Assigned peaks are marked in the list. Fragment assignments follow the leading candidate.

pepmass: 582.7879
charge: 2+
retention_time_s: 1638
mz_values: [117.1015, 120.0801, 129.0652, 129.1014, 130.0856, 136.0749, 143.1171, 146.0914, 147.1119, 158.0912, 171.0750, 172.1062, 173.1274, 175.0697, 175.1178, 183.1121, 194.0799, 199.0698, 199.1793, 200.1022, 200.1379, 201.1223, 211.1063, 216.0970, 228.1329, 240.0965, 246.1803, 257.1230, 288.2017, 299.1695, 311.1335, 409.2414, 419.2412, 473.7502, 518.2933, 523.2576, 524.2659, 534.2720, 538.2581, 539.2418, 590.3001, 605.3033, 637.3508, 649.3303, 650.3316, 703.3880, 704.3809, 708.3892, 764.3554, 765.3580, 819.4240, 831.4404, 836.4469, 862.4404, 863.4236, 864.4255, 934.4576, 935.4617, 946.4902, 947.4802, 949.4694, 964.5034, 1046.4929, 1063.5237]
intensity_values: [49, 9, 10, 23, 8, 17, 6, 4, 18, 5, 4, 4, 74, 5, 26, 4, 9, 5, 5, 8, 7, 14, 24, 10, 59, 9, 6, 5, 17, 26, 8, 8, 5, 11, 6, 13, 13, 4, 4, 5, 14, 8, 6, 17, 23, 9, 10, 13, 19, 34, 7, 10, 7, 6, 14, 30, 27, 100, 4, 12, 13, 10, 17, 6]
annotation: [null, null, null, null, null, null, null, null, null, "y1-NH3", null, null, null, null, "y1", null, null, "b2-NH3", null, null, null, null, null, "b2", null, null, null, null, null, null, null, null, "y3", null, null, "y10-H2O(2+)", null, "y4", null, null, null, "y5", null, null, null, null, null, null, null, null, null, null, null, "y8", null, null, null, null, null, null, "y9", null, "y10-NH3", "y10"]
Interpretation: TNSGTVADLMR [high]
Mods: none
Elemental formula: C46H81N15O18S
Theoretical neutral mass: 1163.5605 Da
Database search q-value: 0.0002
Precursor neutral mass: 1163.561 Da
Probably co-isolated: VQAVDMTELR/2 at m/z 581.30, with b2 228.1329, y2 288.2017, b3 299.1695, y4 518.2933, y5 649.3303, y6 764.3554, y7 863.4236, y8 934.4576

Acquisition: Recorded for this sample: organism: human gut metagenome; material: feces (ex vivo cultured gut microbiota). The peptides result from digestion with trypsin. Note that the data were acquired on Orbitrap Exploris 480 with HCD fragmentation.